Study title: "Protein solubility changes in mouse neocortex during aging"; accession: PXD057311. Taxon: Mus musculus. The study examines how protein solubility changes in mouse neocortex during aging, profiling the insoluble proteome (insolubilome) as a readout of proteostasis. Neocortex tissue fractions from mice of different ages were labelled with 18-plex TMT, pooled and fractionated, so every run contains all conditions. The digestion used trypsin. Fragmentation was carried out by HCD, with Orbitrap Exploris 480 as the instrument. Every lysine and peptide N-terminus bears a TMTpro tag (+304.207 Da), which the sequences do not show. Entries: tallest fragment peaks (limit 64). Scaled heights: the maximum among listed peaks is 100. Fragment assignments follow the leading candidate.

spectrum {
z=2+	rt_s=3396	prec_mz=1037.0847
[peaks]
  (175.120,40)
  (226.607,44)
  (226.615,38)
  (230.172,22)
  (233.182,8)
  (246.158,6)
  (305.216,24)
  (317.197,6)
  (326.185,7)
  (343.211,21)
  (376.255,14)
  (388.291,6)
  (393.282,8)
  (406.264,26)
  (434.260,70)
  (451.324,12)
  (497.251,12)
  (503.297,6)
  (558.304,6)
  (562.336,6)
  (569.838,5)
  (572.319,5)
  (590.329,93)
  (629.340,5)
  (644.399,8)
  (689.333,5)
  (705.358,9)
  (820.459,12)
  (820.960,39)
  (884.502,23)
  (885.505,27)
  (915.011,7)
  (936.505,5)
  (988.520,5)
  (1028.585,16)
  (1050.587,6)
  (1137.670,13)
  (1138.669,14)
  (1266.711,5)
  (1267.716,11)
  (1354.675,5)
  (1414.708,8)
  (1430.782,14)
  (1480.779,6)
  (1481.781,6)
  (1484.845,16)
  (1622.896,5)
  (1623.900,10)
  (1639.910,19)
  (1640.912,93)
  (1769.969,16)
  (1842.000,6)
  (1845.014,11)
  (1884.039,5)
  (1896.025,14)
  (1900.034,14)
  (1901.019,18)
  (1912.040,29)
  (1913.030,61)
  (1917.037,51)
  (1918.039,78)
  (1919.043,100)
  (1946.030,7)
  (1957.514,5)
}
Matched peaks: 175.12 = y1 | 246.16 = y2 | 317.20 = y3 | 503.30 = y5 | 590.33 = y6 | 705.36 = y7 | 1137.67 = y8 | 1266.71 = y9 | 1639.91 = y12 | 820.46 = y12++ | 434.26 = b1 | 644.40 = b3 | 936.51 = b5 | 572.32 = y6-H2O | 1622.90 = y12-NH3 | 406.26 = a1 | 1050.59 = int. PLYEKD | 305.22 = cleaved tag | 1138.67 = y8 M+1 | 1623.90 = y12-NH3 M+1
Sequence: EPLYEKDSSVAAR
Confidence: very high, 99%
Modifications: only the fixed ones
Mass error: +7.2 ppm
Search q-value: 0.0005
From protein: Cleavage and polyadenylation specificity factor subunit 5 (Nudt21, Q9CQF3)
Protein positions: 51-63
Measured neutral mass: 2072.155 Da
Order not shown by the fragments: P2-L3, S9-V10